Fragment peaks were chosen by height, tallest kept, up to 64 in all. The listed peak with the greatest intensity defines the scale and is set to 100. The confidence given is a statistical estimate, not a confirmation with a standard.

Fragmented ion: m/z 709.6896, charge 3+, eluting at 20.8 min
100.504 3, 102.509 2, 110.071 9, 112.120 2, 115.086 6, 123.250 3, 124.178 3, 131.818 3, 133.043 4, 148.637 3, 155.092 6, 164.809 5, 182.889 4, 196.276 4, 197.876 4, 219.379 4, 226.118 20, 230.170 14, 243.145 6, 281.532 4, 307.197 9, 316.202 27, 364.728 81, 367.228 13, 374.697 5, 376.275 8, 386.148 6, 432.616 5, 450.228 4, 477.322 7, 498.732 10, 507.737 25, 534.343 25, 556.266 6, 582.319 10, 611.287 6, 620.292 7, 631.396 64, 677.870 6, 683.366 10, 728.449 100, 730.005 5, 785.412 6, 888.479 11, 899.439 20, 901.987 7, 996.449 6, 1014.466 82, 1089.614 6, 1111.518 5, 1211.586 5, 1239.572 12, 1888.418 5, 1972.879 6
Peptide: [TMT6plex]-HSQTTDDPQC[Carbamidomethyl]PPGTK[TMT6plex]
Probability: 99%
Modified residues: a TMT 6/10/11-plex tag on the N-terminus, carbamidomethylation on C10 and a TMT 6/10/11-plex tag on K15 | Molecular formula: C83[13C]8H145N23[15N]2O31S | Calculated monoisotopic mass: 2126.0468 Da | Precursor error: +0.1 ppm | Matched intensity: 85% | Backbone bonds with an ion: 12 of 14 | From protein: Collagen IV NC1 domain-containing protein (COL4A1, A0ABI7WFR4) | Measured neutral mass: 2126.047 Da | Stretches of unproven order: S2-Q3, T5-D6
Fragment annotation: 728.449 y5, 1014.466 b7, 364.728 y5^2, 631.396 y4, 316.202 y4^2, 507.737 b7^2, 534.343 y3, 899.439 b6, 226.118 internal-PQ, 230.170 cleaved tag, 367.228 b1, 1239.572 b9, 888.479 y6, 582.319 b3, 498.732 b7-18^2, 683.366 b4, 110.071 Imm-H, 307.197 y4-18^2, 376.275 y1, 620.292 b9^2, 477.322 y2, 996.449 b7-18, 611.287 b9-18^2, 386.148 internal-PQC[Carbamidomethyl], 556.266 b8^2, 1211.586 y9-17, 1111.518 b8, 450.228 b6^2, 133.043 Imm-C(cam)

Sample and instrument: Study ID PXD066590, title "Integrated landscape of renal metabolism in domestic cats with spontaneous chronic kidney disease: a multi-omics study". Organism: Felis catus. The sample was digested using trypsin. The instrument in this experiment was Orbitrap Fusion Lumos.